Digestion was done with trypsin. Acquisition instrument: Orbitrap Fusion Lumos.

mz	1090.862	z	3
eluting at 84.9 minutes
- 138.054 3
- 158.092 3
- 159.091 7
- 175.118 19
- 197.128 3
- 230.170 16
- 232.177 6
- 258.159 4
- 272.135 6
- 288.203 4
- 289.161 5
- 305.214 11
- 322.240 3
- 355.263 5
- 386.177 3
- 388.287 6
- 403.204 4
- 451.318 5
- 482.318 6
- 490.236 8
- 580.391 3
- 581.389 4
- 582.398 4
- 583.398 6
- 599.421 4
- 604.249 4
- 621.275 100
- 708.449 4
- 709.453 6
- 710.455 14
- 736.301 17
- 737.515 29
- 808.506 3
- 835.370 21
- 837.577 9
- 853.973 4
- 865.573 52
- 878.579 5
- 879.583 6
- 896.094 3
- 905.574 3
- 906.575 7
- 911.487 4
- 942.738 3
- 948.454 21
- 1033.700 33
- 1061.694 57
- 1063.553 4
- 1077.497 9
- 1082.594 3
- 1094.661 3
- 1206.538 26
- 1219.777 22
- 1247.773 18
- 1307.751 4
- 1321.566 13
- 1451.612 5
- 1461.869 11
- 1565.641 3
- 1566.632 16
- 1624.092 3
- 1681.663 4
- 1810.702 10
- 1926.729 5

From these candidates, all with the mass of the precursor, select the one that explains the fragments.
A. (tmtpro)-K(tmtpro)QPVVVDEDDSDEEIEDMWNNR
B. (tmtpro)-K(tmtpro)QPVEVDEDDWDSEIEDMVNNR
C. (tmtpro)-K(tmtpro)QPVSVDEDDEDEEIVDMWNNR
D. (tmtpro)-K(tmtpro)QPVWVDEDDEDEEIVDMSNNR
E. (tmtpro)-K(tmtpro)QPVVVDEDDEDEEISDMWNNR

Selected: D, (tmtpro)-K(tmtpro)QPVWVDEDDEDEEIVDMSNNR. Count the b and y ions that match: 8 for A, 8 for B, 7 for C, 17 for D and 6 for E.

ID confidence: 0.99
Explained peaks:
175.118 y1+ +R
289.161 y2+ +N
403.204 y3+ +N
490.236 y4+ +S
621.275 y5+ +M
736.301 y6+ +D
835.370 y7+ +V
948.454 y8+ +I
1077.497 y9+ +E
1206.538 y10+ +E
1321.566 y11+ +D
1565.641 y13+ +DE
737.515 b1+ +(tmtpro)-K(tmtpro)
865.573 b2+ +Q
1061.694 b4+ +PV
1247.773 b5+ +W
1461.869 b7+ +VD
158.092 y1-NH3+
272.135 y2-NH3+
386.177 y3-NH3+
604.249 y5-NH3+
837.577 a2+
1033.700 a4+
1219.777 a5+
197.128 PV internal
159.091 Imm-W
305.214 whole tag